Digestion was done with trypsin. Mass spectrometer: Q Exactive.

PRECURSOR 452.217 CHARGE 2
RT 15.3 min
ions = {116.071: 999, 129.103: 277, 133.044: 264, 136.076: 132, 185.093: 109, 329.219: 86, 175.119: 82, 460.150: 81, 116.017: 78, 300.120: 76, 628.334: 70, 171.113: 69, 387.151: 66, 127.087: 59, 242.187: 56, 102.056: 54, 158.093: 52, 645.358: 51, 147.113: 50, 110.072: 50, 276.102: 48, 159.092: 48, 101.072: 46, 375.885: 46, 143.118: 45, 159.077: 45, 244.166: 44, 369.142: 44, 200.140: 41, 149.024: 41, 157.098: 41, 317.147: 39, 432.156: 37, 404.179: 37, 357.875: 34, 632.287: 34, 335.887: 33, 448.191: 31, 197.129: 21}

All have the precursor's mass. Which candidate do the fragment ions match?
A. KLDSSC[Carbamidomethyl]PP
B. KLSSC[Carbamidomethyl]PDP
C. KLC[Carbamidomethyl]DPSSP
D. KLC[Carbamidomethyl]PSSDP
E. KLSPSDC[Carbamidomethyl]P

E, i.e. KLSPSDC[Carbamidomethyl]P. b and y ion matches: 2 for A, 3 for B, 2 for C, 2 for D and 5 for E.

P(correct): 98%
Ion assignments: 116.071 [y1], 133.044 [C(cam) immonium], 242.187 [b2], 276.102 [y2], 300.120 [internal PSD], 329.219 [b3], 387.151 [internal SPSD], 460.150 [y4-H2O], 628.334 [b6]